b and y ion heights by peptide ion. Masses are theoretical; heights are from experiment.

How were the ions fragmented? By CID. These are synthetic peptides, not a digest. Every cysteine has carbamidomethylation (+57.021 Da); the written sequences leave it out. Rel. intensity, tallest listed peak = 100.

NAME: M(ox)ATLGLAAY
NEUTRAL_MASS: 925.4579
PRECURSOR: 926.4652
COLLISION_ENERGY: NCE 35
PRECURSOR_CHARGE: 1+
#peak_mz	Height	annotation
433.2115	2	b4
490.2330	3	b5
494.2609	5	y5
603.3171	17	b6
607.3450	10	y6
674.3542	43	b7
708.3926	11	y7
745.3913	100	b8

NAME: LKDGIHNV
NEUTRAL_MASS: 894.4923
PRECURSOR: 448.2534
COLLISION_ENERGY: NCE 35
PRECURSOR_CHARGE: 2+
#peak_mz	Height	annotation
232.1292	10	y2
242.1863	23	b2
332.6925	4	b6^2+
357.2133	9	b3
369.1881	16	y3
389.7140	51	b7^2+
391.7114	27	y7^2+
414.2347	2	b4
482.2722	2	y4
527.3188	8	b5
539.2936	19	y5
654.3206	100	y6
664.3777	20	b6
778.4206	1	b7
782.4155	4	y7

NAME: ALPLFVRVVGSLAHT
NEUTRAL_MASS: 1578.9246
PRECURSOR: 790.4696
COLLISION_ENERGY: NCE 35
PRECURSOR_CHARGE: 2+
#peak_mz	Height	annotation
257.1244	10	y2
282.1812	1	b3
328.1616	6	y3
395.2653	1	b4
441.2456	4	y4
528.2776	8	y5
542.3337	3	b5
570.3504	4	b11^2+
585.2991	26	y6
593.3406	3	y11^2+
626.8925	2	b12^2+
641.4021	3	b6
662.4110	5	b13^2+
684.3675	9	y7
698.4090	74	y13^2+
730.9404	58	b14^2+
754.9510	4	y14^2+
783.4359	2	y8
797.5032	6	b7
896.5717	11	b8
939.5370	8	y9
995.6401	51	b9
1038.6055	10	y10
1052.6615	16	b10
1139.6935	34	b11
1185.6738	8	y11
1252.7776	31	b12
1298.7579	2	y12
1323.8147	100	b13
1395.8107	6	y13